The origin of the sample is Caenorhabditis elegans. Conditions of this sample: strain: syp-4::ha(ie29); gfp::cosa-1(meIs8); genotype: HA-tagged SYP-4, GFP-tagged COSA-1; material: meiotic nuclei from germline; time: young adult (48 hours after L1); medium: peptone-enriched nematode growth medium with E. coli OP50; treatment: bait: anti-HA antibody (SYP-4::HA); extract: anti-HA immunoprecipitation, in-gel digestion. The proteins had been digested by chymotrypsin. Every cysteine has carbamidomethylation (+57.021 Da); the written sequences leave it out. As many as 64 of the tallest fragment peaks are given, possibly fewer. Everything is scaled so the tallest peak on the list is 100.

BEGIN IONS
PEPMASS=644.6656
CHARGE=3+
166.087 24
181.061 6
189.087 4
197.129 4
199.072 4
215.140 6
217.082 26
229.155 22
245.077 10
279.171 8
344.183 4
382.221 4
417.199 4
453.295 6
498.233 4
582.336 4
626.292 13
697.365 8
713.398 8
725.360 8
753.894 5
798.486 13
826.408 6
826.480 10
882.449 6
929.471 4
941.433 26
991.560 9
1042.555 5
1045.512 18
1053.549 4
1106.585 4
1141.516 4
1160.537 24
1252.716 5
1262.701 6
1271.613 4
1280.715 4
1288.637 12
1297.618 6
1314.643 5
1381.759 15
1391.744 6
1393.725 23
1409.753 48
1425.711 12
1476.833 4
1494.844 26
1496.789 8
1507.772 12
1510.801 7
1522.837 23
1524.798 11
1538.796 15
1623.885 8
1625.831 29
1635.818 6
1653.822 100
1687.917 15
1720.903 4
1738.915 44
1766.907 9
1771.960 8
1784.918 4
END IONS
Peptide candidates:
#1 DEPRQVTDAERKVEIF 0.99
Formula: C83H134N24O29 | Monoisotopic mass: 1930.9749 Da | Explained intensity: 48% | Bond coverage: 11 of 15 | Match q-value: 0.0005 | Protein match: Large ribosomal subunit protein eL13 (rpl-13, P91128) | Location: 164-179 | Taxon: Caenorhabditis elegans | Precursor neutral mass: 1930.975 Da | Stretches of unproven order: D1-E2, P3-R4, A9-E10, V13-E14
Ions assigned:
166.09,y(1)
217.08,a(2)
245.08,b(2)
279.17,y(2)
382.22,int. PRQ
498.23,b(4)
582.34,int. PRQVT
626.29,b(5)
697.37,a(6)
725.36,b(6)
753.89,b(13)-H2O 2+
826.41,b(7)
941.43,b(8)
991.56,y(8)
1106.59,y(9)
1141.52,b(10)
1297.62,b(11)
1425.71,b(12)
1625.83,a(14)
1635.82,b(14)-H2O
1653.82,b(14)
1687.92,y(14)
1738.92,a(15)
1766.91,b(15)